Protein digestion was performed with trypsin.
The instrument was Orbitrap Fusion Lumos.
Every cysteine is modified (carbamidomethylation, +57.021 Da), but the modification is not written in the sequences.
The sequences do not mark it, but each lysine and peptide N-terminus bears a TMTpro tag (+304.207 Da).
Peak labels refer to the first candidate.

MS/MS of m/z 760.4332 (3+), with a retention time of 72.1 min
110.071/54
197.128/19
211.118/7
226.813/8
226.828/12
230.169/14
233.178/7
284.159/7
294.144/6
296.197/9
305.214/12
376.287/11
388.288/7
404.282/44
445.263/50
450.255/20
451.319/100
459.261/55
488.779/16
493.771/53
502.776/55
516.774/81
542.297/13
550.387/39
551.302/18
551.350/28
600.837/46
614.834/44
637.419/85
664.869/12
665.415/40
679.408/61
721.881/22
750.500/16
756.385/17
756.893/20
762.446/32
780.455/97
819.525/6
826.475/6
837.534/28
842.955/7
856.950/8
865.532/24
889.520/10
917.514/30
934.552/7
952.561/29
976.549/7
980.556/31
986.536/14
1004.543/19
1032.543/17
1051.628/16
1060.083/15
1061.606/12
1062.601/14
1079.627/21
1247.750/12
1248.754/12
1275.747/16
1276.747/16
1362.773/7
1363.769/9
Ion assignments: none
ID: not identified
Measured neutral mass: 2278.278 Da